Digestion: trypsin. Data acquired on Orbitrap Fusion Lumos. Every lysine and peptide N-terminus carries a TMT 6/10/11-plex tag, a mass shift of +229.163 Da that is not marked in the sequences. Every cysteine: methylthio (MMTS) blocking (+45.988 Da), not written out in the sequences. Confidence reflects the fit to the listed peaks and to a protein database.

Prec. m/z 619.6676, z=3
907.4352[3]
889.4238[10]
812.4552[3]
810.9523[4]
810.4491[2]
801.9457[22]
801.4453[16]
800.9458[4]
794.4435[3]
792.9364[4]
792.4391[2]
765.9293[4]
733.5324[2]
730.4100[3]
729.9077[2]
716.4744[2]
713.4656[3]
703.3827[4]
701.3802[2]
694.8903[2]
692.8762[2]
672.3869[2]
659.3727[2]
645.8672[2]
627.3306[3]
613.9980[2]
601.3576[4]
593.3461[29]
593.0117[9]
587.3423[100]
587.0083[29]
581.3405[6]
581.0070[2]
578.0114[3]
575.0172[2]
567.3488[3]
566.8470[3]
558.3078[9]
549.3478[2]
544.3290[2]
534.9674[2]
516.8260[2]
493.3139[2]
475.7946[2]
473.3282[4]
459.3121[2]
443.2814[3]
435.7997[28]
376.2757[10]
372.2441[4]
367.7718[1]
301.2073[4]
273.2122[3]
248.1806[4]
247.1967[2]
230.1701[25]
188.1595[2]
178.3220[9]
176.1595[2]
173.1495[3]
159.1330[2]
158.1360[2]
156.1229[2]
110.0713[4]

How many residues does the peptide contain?
Peptide length = 10 residues.

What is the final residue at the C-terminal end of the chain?
It is lysine (K).

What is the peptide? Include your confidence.
AAADS(ph)FDHKK
Confidence: 99%

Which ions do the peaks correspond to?
immonium H at 110.0713, tag ion at 230.1701, a(1) at 273.2122, b(1) at 301.2073, b(2) at 372.2441, y(1) at 376.2757, y(3)^2 at 435.7997, b(3) at 443.2814, y(4)^2 at 493.3139, b(4) at 558.3078, y(5)^2 at 566.8470, y(5)^2+i at 567.3488, p-98^3 at 587.0083, y(6)-98^2 at 601.3576, p-17^3 at 613.9980, b(5)-98 at 627.3306, y(9)-98^2 at 729.9077, y(9)-98^2+i at 730.4100, y(2) at 733.5324, b(7)-98 at 889.4238

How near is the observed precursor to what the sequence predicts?
Theoretical m/z = 619.6673, thus error = +0.4 ppm.